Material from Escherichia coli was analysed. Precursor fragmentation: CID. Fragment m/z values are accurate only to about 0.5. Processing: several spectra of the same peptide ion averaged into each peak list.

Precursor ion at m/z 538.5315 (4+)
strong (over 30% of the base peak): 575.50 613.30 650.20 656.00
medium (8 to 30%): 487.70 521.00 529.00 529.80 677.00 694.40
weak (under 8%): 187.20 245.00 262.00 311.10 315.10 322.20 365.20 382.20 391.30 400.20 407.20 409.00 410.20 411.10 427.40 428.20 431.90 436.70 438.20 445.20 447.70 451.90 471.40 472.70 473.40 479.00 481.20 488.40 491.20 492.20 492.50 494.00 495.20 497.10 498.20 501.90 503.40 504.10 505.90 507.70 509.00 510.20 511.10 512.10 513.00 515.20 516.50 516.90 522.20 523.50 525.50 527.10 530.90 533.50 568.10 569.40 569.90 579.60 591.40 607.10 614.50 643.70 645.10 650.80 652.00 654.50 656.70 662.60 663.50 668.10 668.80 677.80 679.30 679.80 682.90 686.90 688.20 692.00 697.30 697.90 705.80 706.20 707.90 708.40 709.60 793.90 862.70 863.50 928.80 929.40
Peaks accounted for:
y15^3 575.50
y17^3 656.00
b11^2 or y16^3 613.30
y18^3 694.40
b12^2 677.00
b14^3 521.00
y15^2 862.70
b4-H2O 410.20
b2 187.20
b3 315.10
b4 428.20
y5 591.40
y3 391.30
b4-H2O M+1 411.10
Suggested sequence: ADQIPVLKEETQHATVSER
Chance of being right: 98%
Mods: none
Monoisotopic mass: 2150.0968 Da
Bond coverage: 7 of 18
Source protein: Tail-specific protease (prc, P23865)
Protein's organism: Escherichia coli
Order not shown by the fragments: P5-Q12, H13-A14, T15-V16, S17-R19